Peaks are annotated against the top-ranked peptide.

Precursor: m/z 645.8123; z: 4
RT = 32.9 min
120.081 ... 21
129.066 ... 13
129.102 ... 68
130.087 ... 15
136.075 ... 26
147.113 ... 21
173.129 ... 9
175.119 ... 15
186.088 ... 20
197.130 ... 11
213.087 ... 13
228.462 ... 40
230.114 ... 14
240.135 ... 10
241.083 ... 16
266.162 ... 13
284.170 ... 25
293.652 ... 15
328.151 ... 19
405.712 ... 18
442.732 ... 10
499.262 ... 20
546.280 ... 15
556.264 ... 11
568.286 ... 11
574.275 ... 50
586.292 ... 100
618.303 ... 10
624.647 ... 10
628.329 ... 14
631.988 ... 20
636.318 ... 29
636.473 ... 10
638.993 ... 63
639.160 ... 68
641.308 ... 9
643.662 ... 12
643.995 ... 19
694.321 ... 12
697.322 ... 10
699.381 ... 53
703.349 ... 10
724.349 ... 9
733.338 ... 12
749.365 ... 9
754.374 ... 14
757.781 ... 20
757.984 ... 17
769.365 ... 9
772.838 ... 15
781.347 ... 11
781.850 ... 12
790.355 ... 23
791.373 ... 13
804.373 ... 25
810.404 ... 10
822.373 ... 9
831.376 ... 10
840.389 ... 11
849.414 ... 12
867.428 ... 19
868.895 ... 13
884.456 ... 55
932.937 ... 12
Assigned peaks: y1 147.113 | y2 284.170 | y4 499.262 | y5 586.292 | y5++ 293.652 | y6 699.381 | y8 884.456 | y8++ 442.732 | y1-H2O 129.102 | y1-NH3 130.087 | y2-H2O 266.162 | y5-H2O 568.286 | y7-NH3 810.404 | y7-NH3++ 405.712 | y8-NH3 867.428 | b2-NH3 241.083 | b14-H2O++ 790.355 | b16-NH3++ 868.895 | a2 230.114 | precursor-H2O++++ 641.308
Interpretation: QEDNQTEEHKAVSTVGQISSQHK 0.90
Modifications: none; Molecular formula: C105H170N34O42; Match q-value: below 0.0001; Protein match: Zinc finger protein 518B (ZNF518B, Q9C0D4); Protein positions: 572-594; Organism: Homo sapiens; Observed mass: 2579.220 Da; Order not shown by the fragments: Q1-V15, G16-Q17, S20-Q21

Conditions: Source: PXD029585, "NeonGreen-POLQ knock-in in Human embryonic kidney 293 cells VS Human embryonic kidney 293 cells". The sample analysed here came from Homo sapiens. The sample: strain: HEK-293T; material: nuclear extract; extract: mNeonGreen-Trap immunoprecipitation. Digest: trypsin. Spectra were recorded on Orbitrap Exploris 480 using HCD fragmentation.